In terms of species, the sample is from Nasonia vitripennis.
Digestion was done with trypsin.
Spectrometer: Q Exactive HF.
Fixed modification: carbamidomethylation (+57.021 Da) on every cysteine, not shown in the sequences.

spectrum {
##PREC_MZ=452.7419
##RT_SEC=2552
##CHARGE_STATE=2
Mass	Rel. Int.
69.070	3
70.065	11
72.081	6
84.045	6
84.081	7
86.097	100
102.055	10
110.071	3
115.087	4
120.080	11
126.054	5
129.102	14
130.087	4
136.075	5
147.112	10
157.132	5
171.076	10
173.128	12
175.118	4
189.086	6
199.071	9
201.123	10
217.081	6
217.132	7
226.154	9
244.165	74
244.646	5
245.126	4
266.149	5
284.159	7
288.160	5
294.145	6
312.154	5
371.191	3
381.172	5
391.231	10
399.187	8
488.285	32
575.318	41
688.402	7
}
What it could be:
1. ESISPFPK 0.99
Modifications: none | Elemental formula: C42H65N9O13 | Calculated mass: 903.4702 Da | Backbone bonds with an ion: 6 of 7 | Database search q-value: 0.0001 | Taxon: Nasonia vitripennis
Annotation: 70.065 [imm(P)] | 84.045 [imm(E-H2O)] | 84.081 [imm(K-NH3)] | 86.097 [imm(L/I)] | 102.055 [a1] | 120.080 [imm(F)] | 129.102 [y1-H2O] | 130.087 [y1-NH3] | 147.112 [y1] | 173.128 [SI-CO internal] | 189.086 [a2] | 199.071 [b2-H2O] | 201.123 [SI internal] | 217.081 [b2] | 217.132 [PF-CO internal] | 226.154 [y2-H2O] | 244.165 [y2] | 244.646 [y4^2+] | 245.126 [PF internal] | 288.160 [y5^2+] | 312.154 [b3-H2O] | 391.231 [y3] | 399.187 [b4-H2O] | 488.285 [y4] | 575.318 [y5] | 688.402 [y6]